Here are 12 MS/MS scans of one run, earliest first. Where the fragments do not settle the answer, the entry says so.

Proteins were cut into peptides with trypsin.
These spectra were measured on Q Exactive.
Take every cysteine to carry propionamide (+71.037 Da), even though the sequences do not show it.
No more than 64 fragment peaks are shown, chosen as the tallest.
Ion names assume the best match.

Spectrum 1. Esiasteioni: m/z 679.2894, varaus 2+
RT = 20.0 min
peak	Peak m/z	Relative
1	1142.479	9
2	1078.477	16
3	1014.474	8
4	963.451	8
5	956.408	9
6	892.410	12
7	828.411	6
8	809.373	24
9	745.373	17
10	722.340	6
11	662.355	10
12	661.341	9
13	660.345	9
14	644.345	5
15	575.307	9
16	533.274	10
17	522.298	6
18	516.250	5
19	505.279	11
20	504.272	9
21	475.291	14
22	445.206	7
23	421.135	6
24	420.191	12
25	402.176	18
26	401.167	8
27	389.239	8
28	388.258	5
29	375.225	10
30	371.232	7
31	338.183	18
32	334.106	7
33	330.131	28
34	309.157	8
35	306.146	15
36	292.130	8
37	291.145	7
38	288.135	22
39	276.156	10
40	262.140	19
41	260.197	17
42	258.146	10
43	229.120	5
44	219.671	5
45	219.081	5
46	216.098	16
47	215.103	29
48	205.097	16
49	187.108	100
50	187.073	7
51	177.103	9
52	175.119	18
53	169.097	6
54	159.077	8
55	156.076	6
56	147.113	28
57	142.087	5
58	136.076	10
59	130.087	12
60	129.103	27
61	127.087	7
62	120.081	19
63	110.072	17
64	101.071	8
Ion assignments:
mz,ion
129.103,y(1)-H2O
130.087,y(1)-NH3
147.113,y(1)
187.108,a(2)
215.103,b(2)
258.146,y(2)-H2O
276.156,y(2)
330.131,b(3)
334.106,internal DSM
371.232,y(3)-H2O
389.239,y(3)
504.272,y(4)
505.279,y(4) 13C
575.307,y(5)
722.340,y(6)
745.373,y(7)-CH4SO
809.373,y(7)
963.451,y(9)-CH4SO
1078.477,y(10)-CH4SO
1142.479,y(10)
Call: DVDSMSM[Oxidation]ADIEK with an M+1 precursor (99%)
Chemical formula: C53H89N13O24S2
Matched intensity: 46%
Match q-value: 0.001
Order taken from the database: D1-V2, S4-M5

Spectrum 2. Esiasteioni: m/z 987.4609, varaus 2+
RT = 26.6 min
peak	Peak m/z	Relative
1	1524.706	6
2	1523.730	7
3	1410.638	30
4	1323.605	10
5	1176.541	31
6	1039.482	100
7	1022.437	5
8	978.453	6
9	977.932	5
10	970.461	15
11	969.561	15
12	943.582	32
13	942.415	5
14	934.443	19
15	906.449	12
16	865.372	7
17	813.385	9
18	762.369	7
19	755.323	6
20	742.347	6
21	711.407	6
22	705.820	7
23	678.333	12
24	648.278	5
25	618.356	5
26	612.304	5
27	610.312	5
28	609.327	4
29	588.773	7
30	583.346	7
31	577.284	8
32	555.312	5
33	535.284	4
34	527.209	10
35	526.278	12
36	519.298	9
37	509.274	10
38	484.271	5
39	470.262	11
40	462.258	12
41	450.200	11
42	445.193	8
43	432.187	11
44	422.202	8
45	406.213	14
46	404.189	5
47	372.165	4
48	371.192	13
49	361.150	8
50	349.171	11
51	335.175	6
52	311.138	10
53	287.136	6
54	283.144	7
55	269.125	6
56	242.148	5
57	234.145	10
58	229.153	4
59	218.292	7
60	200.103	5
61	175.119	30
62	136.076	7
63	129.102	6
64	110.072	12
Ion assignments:
mz,ion
110.072,imm. H
136.076,imm. Y
175.119,y(1)
200.103,b(3)
269.125,b(4)-H2O
287.136,b(4)
372.165,internal SFH
422.202,a(5)
432.187,b(5)-H2O
450.200,b(5)
526.278,y(4)
588.773,y(10)(2+)
705.820,y(12)(2+)
742.347,y(6)
762.369,y(13)(2+)
813.385,y(7)
906.449,a(9)
934.443,b(9)
978.453,p-NH3(2+)
1039.482,y(9)
1176.541,y(10)
1323.605,y(11)
1410.638,y(12)
1523.730,y(13)
Call: AGASYISFHPEASEHVDR with an M+1 precursor (99%)
Chemical formula: C86H125N25O29
Matched intensity: 52%
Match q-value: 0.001
Order taken from the database: A1-A3, P10-E11, S13-E14, H15-D17

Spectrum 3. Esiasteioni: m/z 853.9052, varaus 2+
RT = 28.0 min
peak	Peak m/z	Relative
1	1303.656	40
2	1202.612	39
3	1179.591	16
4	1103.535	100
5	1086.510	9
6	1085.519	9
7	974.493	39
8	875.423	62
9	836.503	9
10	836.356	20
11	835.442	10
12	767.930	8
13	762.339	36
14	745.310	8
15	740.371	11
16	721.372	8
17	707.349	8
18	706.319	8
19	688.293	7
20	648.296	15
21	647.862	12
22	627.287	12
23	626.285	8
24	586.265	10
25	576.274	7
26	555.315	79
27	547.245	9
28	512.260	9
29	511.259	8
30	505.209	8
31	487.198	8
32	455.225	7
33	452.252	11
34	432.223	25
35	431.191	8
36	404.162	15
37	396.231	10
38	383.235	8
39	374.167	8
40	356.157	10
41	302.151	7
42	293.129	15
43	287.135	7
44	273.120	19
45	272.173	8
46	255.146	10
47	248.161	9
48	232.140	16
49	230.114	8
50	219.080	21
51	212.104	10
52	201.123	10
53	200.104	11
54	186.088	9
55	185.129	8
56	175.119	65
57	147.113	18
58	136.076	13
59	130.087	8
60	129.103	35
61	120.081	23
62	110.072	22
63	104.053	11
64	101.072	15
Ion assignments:
mz,ion
101.072,imm. Q
104.053,imm. M
175.119,y(1)
186.088,internal GQ
201.123,internal TV
212.104,internal QT-H2O
219.080,b(2)
230.114,internal QT
232.140,y(2)
273.120,internal SGQ
287.135,internal GQT
374.167,internal SGQT
404.162,b(4)
432.223,y(4)
487.198,b(5)-H2O
505.209,b(5)
547.245,y(5)
586.265,b(6)-H2O
648.296,y(6)
707.349,y(13)-H2O(2+)
745.310,y(7)-NH3
762.339,y(7)
875.423,y(8)
974.493,y(9)
1085.519,y(10)-H2O
1086.510,y(10)-NH3
1103.535,y(10)
1202.612,y(11)
1303.656,y(12)
Call: MSGQTVEVLNTDAEGR (99%)
Chemical formula: C68H115N21O28S
Matched intensity: 57%
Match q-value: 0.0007
Order taken from the database: M1-S2, G3-Q4, A13-E14

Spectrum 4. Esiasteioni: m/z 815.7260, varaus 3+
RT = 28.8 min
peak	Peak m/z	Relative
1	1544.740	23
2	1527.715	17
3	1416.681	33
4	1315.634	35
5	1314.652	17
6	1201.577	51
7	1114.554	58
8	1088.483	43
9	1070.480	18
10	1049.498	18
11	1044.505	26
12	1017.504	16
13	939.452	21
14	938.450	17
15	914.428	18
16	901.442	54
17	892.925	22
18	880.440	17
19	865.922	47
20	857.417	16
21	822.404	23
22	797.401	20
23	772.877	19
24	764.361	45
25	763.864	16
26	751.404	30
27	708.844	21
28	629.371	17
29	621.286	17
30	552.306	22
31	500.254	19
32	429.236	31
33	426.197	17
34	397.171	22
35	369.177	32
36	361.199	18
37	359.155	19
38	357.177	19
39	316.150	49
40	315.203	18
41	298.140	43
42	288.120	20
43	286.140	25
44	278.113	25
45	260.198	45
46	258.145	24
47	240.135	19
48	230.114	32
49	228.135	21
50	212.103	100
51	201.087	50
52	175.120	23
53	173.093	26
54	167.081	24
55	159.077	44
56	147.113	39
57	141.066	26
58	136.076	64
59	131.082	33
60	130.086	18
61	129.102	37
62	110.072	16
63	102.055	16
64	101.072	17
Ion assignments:
mz,ion
101.072,imm. Q
102.055,imm. E
110.072,imm. H
129.102,y(1)-H2O
130.086,y(1)-NH3
131.082,a(2)
136.076,imm. Y
141.066,b(2)-H2O
147.113,y(1)
159.077,b(2)
173.093,internal AE-CO
201.087,internal AE
212.103,b(3)-H2O
228.135,internal VQ
230.114,b(3)
240.135,internal ASV-H2O
258.145,internal ASV
260.198,y(2)
288.120,internal SAE
359.155,b(4)
500.254,y(8)-H2O(2+)
552.306,y(4)
708.844,y(12)(2+)
751.404,y(6)
763.864,y(13)-H2O(2+)
764.361,y(13)-NH3(2+)
772.877,y(13)(2+)
822.404,y(14)(2+)
857.417,y(15)-NH3(2+)
865.922,y(15)(2+)
880.440,y(7)
892.925,y(16)-NH3(2+)
901.442,y(16)(2+)
1017.504,y(8)
1114.554,y(9)
1201.577,y(10)
1315.634,y(11)
1416.681,y(12)
1527.715,y(13)-NH3
1544.740,y(13)
Call: ASAENGIASVQTNSPHEAQYEIK with an M+1 precursor (45%); alternatively ASAEN[Deamidated]GIASVQTNSPHEAQYEIK (20%); alternatively ASAEN[Deamidated]GIASVQTNSPHEAQYELK (20%)

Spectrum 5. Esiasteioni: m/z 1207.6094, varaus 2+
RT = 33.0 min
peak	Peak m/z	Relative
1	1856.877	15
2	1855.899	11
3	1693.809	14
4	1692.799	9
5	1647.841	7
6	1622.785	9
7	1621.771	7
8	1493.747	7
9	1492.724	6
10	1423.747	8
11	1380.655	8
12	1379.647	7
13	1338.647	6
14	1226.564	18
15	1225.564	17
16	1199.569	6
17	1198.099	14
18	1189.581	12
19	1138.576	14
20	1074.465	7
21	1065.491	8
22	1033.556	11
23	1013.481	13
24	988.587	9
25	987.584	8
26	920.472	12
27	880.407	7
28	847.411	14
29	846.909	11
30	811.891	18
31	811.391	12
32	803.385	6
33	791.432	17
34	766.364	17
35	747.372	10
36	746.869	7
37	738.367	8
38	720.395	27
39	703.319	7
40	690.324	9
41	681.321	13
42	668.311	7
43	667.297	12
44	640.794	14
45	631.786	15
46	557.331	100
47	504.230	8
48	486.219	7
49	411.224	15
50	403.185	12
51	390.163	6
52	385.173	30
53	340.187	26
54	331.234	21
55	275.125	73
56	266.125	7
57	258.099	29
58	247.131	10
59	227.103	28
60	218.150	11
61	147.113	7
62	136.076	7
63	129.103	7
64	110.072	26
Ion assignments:
mz,ion
110.072,imm. H
129.103,y(1)-H2O
136.076,imm. Y
147.113,y(1)
218.150,y(2)
227.103,internal PE
247.131,a(2)
266.125,internal HQ
275.125,b(2)
331.234,y(3)
340.187,internal PEL
385.173,b(3)-H2O
403.185,b(3)
411.224,internal PELA
486.219,b(4)-H2O
504.230,b(4)
557.331,y(5)
631.786,b(11)-H2O(2+)
640.794,b(11)(2+)
667.297,b(5)
681.321,b(12)-H2O(2+)
690.324,b(12)(2+)
720.395,y(6)
738.367,a(6)
746.869,b(13)(2+)
747.372,b(13)(2+) 13C
766.364,b(6)
791.432,y(7)
811.391,b(14)(2+)
811.891,b(14)(2+) 13C
846.909,b(15)(2+)
847.411,b(15)(2+) 13C
880.407,b(7)
920.472,y(8)
1033.556,y(9)
1065.491,b(9)
1198.099,p-NH3(2+)
1379.647,b(12)
1380.655,b(12) 13C
1492.724,b(13)
1621.771,b(14)
1622.785,b(14) 13C
1692.799,b(15)
1693.809,b(15) 13C
Call: HHQTYVNNANTVLEAYPELAK with an M+2 precursor (99%)
Chemical formula: C107H162N30O34
Matched intensity: 77%
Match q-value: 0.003
Order taken from the database: N8-A9, N10-T11, P17-E18

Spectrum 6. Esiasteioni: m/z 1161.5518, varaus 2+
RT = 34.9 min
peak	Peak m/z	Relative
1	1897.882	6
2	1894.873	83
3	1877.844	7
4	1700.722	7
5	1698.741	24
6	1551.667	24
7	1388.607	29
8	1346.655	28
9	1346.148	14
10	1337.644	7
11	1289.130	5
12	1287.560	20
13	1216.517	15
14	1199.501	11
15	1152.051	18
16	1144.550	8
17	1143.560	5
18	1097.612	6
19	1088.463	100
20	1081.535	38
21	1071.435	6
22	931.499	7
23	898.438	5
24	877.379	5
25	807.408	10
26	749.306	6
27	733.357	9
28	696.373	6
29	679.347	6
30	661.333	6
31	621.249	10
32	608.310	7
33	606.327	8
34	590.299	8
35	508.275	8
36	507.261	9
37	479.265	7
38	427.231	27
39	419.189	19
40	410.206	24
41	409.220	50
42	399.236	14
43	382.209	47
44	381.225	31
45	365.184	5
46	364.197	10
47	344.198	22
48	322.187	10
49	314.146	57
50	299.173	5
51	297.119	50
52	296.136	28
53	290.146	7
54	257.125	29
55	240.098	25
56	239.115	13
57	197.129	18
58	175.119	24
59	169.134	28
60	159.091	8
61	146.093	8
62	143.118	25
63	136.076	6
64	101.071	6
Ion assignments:
mz,ion
101.071,a(1)
136.076,imm. Y
169.134,internal PV-CO
175.119,y(1)
197.129,internal PV
239.115,b(2)-H2O
240.098,b(2)-NH3
257.125,b(2)
290.146,y(2)
296.136,b(3)-H2O
297.119,b(3)-NH3
299.173,internal QGI
314.146,b(3)
344.198,internal PVF
399.236,a(4)
409.220,b(4)-H2O
410.206,b(4)-NH3
419.189,y(3)
427.231,b(4)
507.261,b(5)-NH3
606.327,b(6)-NH3
608.310,internal PVFYT
621.249,y(5)
679.347,internal PVFYTA
749.306,y(6)
1071.435,y(9)-NH3
1088.463,y(9)
1199.501,y(10)-NH3
1216.517,y(10)
1287.560,y(11)
1388.607,y(12)
1551.667,y(13)
1698.741,y(14)
1877.844,y(16)-NH3
1894.873,y(16)
Call: QQGIPVFYTAQPNQQSDEDR with an M+1 precursor (99%)
Chemical formula: C99H149N29O36
Matched intensity: 70%
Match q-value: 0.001
Order taken from the database: P5-V6, P12-Q14, S16-D17

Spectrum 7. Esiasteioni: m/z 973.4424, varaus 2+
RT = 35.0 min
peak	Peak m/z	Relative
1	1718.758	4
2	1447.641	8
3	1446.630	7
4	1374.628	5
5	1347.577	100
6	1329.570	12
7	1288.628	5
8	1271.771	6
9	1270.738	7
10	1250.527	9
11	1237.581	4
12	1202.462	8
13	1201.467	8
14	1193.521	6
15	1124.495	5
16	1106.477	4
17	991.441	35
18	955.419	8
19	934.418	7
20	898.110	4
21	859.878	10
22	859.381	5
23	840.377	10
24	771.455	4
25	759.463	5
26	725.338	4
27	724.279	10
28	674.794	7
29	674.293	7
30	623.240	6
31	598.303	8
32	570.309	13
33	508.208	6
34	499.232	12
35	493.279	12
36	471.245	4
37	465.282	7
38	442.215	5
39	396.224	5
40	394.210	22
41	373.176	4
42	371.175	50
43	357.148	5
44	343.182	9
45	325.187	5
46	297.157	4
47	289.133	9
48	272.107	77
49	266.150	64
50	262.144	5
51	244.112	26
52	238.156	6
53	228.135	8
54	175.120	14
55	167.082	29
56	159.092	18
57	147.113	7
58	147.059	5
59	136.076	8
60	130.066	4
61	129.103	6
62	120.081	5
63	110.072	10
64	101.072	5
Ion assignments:
mz,ion
101.072,a(2)
129.103,y(1)-H2O
147.113,y(1)
228.135,b(3)
262.144,y(2)
325.187,b(4)
371.175,internal VPC
499.232,b(5)
508.208,y(4)
570.309,a(6)
598.303,b(6)
623.240,y(5)
674.293,y(13)(2+)
674.794,y(13)(2+) 13C
724.279,y(6)
859.381,y(16)(2+)
859.878,y(16)(2+) 13C
934.418,y(8)
991.441,y(9)
1106.477,y(10)
1193.521,y(11)
1250.527,y(12)
1329.570,y(13)-H2O
1347.577,y(13)
1446.630,y(14)
1447.641,y(14) 13C
Call: AGVPCVPGSDGPLTDDMDK with an M+1 precursor (99%)
Chemical formula: C80H129N21O31S2
Matched intensity: 45%
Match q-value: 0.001
Order taken from the database: A1-V3, P12-L13, D16-M17

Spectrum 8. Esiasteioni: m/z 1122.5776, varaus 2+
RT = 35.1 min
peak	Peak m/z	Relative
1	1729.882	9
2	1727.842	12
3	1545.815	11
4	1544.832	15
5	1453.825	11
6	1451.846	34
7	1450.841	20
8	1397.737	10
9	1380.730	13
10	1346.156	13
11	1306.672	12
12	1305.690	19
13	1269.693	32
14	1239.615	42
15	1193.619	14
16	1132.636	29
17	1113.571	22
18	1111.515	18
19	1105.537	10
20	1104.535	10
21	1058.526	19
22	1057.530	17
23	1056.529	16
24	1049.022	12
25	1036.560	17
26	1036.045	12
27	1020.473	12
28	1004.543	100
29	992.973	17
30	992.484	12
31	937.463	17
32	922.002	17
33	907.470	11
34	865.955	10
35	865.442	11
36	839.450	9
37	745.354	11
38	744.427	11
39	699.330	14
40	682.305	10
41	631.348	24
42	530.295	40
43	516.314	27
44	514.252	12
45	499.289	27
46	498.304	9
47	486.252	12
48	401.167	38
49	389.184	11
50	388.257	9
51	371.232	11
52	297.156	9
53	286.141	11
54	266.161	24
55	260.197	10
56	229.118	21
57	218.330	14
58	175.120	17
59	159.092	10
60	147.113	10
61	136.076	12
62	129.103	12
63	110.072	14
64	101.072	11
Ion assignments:
mz,ion
101.072,imm. Q
110.072,imm. H
129.103,y(1)-H2O
136.076,imm. Y
147.113,y(1)
229.118,internal DI
260.197,y(2)
266.161,internal HK
286.141,b(3)
371.232,y(3)-NH3
388.257,y(3)
401.167,b(4)
498.304,y(4)-H2O
499.289,y(4)-NH3
514.252,b(5)
516.314,y(4)
631.348,y(5)
682.305,b(7)-NH3
699.330,b(7)
744.427,y(6)
745.354,internal PYLDQQ
922.002,y(15)(2+)
992.484,b(17)(2+)
1004.543,y(8)
1036.045,y(17)(2+)
1049.022,b(18)(2+)
1111.515,b(10)
1113.571,p-NH3(2+)
1132.636,y(9)
1239.615,b(11)
1269.693,y(10)
1380.730,y(11)-NH3
1397.737,y(11)
1544.832,y(12)
1727.842,b(15)
1729.882,y(14)
Call: GDIDLNAFQHKPYLDQQIK with an M+1 precursor (99%)
Chemical formula: C101H155N27O31
Matched intensity: 62%
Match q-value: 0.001
Order taken from the database: G1-D2, N6-A7, P12-Y13

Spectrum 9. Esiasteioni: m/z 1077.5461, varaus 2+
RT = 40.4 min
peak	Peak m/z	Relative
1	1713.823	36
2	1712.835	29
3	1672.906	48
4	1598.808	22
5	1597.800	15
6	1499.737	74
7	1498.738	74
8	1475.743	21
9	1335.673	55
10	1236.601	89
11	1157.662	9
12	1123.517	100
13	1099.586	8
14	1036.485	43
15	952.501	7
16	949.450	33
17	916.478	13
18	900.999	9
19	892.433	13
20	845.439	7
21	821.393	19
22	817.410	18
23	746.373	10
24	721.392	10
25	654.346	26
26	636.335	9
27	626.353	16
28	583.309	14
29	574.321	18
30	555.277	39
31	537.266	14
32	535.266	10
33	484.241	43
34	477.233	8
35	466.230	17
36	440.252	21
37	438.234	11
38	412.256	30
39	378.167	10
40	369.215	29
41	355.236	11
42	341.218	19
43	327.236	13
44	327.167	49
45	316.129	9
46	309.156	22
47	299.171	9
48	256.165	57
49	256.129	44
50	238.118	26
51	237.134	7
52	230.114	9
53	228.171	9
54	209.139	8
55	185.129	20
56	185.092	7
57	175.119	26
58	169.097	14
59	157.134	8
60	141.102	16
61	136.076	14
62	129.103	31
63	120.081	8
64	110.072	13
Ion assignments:
mz,ion
136.076,imm. Y
141.102,a(2)
157.134,internal AI-CO
169.097,b(2)
175.119,y(1)
185.092,internal PS
185.129,internal AI
230.114,internal TQ
238.118,b(3)-H2O
256.129,b(3)
299.171,a(4)
309.156,b(4)-H2O
327.167,b(4)
369.215,internal PSAI
378.167,internal DVY
412.256,a(5)
440.252,b(5)
477.233,internal DVYV
484.241,internal PSAID
535.266,y(5)
537.266,b(6)-H2O
555.277,b(6)
583.309,internal PSAIDV
626.353,a(7)
636.335,b(7)-H2O
654.346,b(7)
817.410,b(8)
821.393,y(8)
892.433,y(9)
916.478,b(9)
949.450,y(10)
1036.485,y(11)
1123.517,y(12)
1236.601,y(13)
1335.673,y(14)
1498.738,y(15)
1499.737,y(15) 13C
1597.800,y(16)
1598.808,y(16) 13C
1712.835,y(17)
Call: APSAIDVYVISSGAGTQSAAMR with an M+2 precursor (99%)
Chemical formula: C91H150N26O32S
Matched intensity: 74%
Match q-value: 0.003
Order taken from the database: A1-P2, G15-Q17, S18-M21

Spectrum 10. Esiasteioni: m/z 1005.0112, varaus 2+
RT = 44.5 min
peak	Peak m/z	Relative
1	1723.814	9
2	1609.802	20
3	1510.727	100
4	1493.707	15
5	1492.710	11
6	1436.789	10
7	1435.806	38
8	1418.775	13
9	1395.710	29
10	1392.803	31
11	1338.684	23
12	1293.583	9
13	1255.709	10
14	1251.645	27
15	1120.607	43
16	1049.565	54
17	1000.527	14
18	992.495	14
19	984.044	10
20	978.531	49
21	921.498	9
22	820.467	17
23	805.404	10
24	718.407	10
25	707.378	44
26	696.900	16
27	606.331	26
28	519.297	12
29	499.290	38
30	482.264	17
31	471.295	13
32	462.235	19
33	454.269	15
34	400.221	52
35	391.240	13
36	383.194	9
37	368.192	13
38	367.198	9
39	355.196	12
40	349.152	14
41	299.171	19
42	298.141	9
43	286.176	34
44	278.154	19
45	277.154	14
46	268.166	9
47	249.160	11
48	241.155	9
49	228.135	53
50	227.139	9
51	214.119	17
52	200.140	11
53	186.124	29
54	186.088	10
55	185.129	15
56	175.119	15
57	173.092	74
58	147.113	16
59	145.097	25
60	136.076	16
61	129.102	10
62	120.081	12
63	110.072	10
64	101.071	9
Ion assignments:
mz,ion
101.071,imm. Q
129.102,y(1)-H2O
145.097,a(2)
147.113,y(1)
173.092,b(2)
185.129,internal AL
186.124,internal NV-CO
200.140,internal LN-CO
214.119,internal NV
228.135,internal LN
268.166,b(3)-H2O
278.154,y(2)
286.176,b(3)
299.171,internal ALN
383.194,b(4)-NH3
391.240,y(3)
400.221,b(4)
471.295,a(5)
482.264,b(5)-NH3
499.290,b(5)
519.297,y(4)
606.331,y(5)
707.378,y(6)
805.404,y(16)(2+)
820.467,y(7)
921.498,y(8)
978.531,y(9)
1049.565,y(10)
1120.607,y(11)
1251.645,y(12)
1338.684,y(13)
1395.710,y(14)
1492.710,y(15)-H2O
1493.707,y(15)-NH3
1510.727,y(15)
1609.802,y(16)
Call: TALNVN[Deamidated]GSMAAGTITSQLMK (90%)
Chemical formula: C83H145N23O30S2
Matched intensity: 72%
Order taken from the database: T1-A2

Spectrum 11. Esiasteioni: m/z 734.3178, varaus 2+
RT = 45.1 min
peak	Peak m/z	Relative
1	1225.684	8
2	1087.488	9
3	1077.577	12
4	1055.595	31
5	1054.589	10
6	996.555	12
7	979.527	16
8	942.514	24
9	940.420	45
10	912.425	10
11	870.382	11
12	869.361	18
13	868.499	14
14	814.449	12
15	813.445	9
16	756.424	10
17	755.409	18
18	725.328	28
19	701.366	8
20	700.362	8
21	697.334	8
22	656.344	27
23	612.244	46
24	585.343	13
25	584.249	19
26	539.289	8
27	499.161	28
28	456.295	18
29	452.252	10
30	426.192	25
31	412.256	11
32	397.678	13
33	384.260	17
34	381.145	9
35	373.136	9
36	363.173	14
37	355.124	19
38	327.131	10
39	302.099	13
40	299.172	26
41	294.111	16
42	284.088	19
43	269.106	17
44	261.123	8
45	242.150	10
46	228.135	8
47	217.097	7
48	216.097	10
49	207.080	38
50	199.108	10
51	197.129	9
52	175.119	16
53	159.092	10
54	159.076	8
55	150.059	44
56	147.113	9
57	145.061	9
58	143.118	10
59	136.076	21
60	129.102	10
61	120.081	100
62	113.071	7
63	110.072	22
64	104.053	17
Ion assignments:
mz,ion
104.053,imm. M
110.072,imm. H
120.081,imm. F
145.061,internal SG
150.059,y(1)
207.080,y(2)
216.097,internal SGA
269.106,b(2)
294.111,y(3)
381.145,y(4)
397.678,b(7)-H2O(2+)
426.192,b(8)-H2O(2+)
499.161,b(4)
584.249,a(5)
612.244,b(5)
697.334,a(6)
725.328,b(6)
912.425,a(9)
940.420,b(9)
1087.488,b(10)
Call: HMDDIISGAFSSGM (99%)
Chemical formula: C61H94N16O22S2
Matched intensity: 47%
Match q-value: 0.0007
Order taken from the database: H1-M2, S7-A9

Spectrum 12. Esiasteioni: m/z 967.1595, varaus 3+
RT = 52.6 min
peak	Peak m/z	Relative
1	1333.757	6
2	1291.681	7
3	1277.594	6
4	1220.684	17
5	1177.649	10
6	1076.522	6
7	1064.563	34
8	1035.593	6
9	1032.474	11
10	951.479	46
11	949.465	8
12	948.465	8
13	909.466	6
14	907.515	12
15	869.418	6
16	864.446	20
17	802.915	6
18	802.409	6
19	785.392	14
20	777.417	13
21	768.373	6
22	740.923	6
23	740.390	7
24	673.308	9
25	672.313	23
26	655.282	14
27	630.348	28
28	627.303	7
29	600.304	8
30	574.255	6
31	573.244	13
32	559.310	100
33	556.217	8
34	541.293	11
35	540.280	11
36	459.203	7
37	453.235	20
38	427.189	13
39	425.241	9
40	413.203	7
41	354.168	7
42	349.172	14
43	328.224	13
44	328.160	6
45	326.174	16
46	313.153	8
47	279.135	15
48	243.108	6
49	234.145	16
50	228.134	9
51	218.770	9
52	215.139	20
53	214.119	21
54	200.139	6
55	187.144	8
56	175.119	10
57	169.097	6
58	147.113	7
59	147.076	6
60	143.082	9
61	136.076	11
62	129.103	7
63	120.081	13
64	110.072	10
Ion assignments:
mz,ion
120.081,imm. F
129.103,y(1)-H2O
136.076,imm. Y
143.082,b(2)
147.113,y(1)
169.097,internal AP
200.139,internal NL-CO
214.119,b(3)
228.134,internal NL
234.145,y(2)
243.108,internal QN
328.160,internal GGNV
349.172,y(3)
413.203,internal PLDS
459.203,b(6)
541.293,y(5)-H2O
556.217,b(7)-NH3
559.310,y(5)
573.244,b(7)
630.348,y(6)
655.282,b(8)-NH3
672.313,b(8)
768.373,b(9)-NH3
777.417,y(7)
785.392,b(9)
864.446,y(8)
948.465,b(10)
949.465,b(10) 13C
951.479,y(9)
1064.563,y(10)
1076.522,b(12)
1177.649,y(11)
1277.594,b(14)
1291.681,y(12)
Call: AAAMGGNVIYGANSP[Oxidation]SQNLLSSFAPLDSK with an M+3 precursor (90%)
Chemical formula: C125H198N34O43S
Matched intensity: 64%
Order taken from the database: M4-G6, G11-A12, N13-S14, P15-Q17, P25-L26